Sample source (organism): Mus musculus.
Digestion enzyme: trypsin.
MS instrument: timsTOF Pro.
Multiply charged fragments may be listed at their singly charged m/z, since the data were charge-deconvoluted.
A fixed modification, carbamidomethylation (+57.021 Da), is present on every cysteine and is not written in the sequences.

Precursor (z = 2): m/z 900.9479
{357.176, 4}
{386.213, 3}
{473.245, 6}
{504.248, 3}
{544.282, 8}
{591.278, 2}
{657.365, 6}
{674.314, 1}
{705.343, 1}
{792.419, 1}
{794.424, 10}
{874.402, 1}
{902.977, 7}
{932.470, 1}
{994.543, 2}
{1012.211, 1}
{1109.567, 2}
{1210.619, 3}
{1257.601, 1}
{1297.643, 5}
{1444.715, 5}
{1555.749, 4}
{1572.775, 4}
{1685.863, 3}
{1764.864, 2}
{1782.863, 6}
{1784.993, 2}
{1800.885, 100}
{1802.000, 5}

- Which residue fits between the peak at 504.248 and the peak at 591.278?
  The distance between the peaks is 87.030, which fits the residue mass of serine (S), 87.032.

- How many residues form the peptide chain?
  The peptide is 16 residues long.

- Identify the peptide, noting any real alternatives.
  DLQFSTDSIHLASPNR
Reliability: 0.99

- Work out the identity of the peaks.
  357.176 (b3); 386.213 (y3); 473.245 (y4); 504.248 (b4); 544.282 (y5); 591.278 (b5); 657.365 (y6); 674.314 (b6-H2O); 794.424 (y7); 994.543 (y9); 1109.567 (y10); 1210.619 (y11); 1257.601 (b11); 1297.643 (y12); 1444.715 (y13); 1555.749 (y14-NH3); 1572.775 (y14); 1685.863 (y15); 1800.885 (parent)

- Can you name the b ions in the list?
  b3, b4, b5 and b11.

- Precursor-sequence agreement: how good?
  Against the calculated m/z of 900.9474, the error is +0.6 ppm.